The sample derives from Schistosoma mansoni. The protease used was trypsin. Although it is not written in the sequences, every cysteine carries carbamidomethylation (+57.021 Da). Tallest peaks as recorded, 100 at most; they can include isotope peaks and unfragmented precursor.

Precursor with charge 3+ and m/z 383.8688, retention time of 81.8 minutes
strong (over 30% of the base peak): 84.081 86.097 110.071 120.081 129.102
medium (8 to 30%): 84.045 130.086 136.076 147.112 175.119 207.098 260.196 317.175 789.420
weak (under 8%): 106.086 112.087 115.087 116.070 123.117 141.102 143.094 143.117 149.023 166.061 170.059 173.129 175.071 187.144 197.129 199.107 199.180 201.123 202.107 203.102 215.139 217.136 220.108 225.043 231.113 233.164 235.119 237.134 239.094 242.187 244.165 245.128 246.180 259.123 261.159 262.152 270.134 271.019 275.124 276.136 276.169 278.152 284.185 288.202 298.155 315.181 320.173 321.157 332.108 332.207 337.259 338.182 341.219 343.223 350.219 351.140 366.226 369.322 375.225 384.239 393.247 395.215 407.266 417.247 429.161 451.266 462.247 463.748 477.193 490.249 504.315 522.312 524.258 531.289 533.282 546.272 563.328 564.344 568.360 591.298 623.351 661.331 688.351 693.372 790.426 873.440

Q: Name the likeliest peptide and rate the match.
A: FKWPTDDLK (prob. 99%)

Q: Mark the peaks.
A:
  86.10 imm. L/I
  120.08 imm. F
  129.10 y1-H2O
  84.08 imm. K-NH3
  147.11 y1
  130.09 y1-NH3
  260.20 y2
  429.16 int(PTDD)
  332.11 int(TDD)
  276.17 b2
  462.25 b3
  242.19 y2-H2O
  375.23 y3
  688.35 y6
  591.30 y5
  490.25 y4